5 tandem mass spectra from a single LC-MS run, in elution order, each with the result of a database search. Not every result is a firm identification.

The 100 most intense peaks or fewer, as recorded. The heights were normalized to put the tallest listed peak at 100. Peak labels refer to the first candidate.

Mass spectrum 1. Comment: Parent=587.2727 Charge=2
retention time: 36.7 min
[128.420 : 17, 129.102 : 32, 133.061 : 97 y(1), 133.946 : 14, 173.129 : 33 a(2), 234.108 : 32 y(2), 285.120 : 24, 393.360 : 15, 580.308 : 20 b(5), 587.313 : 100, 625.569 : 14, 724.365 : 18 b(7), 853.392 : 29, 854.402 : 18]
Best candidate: SLLHEGSESTN
ID confidence: 99%
Alternative assignments: none in contention

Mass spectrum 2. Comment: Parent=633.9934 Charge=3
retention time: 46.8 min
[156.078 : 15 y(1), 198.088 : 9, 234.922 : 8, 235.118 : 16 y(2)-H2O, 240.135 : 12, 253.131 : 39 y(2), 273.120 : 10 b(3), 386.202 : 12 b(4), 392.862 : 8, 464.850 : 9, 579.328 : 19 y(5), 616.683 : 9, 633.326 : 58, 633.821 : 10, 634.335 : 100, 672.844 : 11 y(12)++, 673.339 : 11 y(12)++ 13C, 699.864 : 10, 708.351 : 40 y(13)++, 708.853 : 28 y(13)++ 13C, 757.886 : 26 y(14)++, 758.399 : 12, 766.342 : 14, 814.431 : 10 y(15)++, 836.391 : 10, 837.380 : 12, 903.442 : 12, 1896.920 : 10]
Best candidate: GSQLVASNQLHDAPTKPH
ID confidence: 90%
Alternative assignments: none in contention

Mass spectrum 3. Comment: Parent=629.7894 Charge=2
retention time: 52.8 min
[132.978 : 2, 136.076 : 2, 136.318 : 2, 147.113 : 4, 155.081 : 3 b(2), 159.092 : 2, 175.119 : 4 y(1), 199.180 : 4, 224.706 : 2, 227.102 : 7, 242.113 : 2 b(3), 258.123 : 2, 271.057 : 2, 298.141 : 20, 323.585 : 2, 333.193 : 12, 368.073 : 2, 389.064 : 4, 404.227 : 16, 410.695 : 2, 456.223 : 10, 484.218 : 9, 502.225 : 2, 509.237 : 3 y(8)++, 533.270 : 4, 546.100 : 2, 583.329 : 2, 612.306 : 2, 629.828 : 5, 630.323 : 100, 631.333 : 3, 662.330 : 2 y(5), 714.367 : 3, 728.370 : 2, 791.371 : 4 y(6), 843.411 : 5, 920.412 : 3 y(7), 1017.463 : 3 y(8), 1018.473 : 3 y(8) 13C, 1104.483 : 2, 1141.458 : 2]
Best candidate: GPSPEEMDIQR
ID confidence: 99%
Alternative assignments: none in contention

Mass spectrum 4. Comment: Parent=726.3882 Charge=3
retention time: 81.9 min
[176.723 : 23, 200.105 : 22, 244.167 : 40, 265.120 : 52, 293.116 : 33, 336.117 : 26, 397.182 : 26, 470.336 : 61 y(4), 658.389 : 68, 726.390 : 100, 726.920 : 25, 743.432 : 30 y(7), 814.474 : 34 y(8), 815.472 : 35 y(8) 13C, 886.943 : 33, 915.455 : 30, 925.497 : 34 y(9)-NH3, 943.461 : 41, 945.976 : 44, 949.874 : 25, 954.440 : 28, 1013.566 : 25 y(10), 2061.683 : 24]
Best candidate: TGKEIKDYVEAQAGTDPLLK as its M+1 isotope
ID confidence: 60%
Alternative assignments: other - 40%

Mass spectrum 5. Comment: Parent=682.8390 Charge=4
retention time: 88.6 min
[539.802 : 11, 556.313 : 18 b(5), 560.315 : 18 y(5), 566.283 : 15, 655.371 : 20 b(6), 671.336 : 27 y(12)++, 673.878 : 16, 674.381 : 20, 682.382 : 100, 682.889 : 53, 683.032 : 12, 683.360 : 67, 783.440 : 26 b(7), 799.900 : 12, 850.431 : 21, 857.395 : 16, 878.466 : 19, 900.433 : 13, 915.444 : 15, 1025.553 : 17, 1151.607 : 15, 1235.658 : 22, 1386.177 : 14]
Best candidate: KENALVQMADASQAQLAM[+15.9949]NHLSGQR as its M+1 isotope
ID confidence: 60%
Alternative assignments: other - 40%

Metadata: Origin (species): Mus musculus. Digestion: trypsin. Acquired on Orbitrap Exploris 480 with HCD.